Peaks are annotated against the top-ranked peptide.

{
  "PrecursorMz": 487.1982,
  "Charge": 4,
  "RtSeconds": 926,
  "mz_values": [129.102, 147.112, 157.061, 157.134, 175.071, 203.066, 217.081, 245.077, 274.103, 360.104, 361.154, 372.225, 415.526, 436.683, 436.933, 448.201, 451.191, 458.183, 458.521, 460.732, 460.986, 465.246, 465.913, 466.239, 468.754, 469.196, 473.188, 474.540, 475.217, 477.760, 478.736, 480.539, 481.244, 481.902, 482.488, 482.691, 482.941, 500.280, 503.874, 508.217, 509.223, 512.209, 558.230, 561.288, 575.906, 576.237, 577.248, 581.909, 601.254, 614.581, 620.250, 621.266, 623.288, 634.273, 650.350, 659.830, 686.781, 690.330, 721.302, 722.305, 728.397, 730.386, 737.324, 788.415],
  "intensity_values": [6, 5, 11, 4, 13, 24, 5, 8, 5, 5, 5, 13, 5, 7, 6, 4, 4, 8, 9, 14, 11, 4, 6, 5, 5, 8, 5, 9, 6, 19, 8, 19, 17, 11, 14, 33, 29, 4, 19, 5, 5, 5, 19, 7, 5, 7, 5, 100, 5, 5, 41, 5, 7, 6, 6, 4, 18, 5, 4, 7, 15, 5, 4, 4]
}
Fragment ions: 147.112 (y(1)), 512.209 (y(8)++), 686.781 (y(11)++), 458.183 (y(11)+++), 503.874 (y(12)+++), 558.230 (y(13)+++), 581.909 (y(14)+++), 436.683 (y(14)++++), 620.250 (y(15)+++), 203.066 (b(2)), 274.103 (b(3)), 129.102 (y(1)-H2O), 175.071 (a(2)), 482.691 (precursor-H2O++++), 482.941 (precursor-NH3++++), 436.933 (y(14)++++ isotope), 458.521 (y(11)+++ isotope)
What it could be:
1. SDAYHPDHFNC(+57.02)THC(+57.02)GK - 90%
Chemical formula: C81H112N26O27S2; Theoretical neutral mass: 1944.7632 Da; Error: +0.3 ppm; Explained intensity: 50%; Cleavages seen: 7 of 15; Measured neutral mass: 1944.764 Da; Order taken from the database: P6-H8, F9-G15

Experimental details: Recorded for this sample: run type: standard. Fragmentation: HCD. The sample consists of synthetic peptides.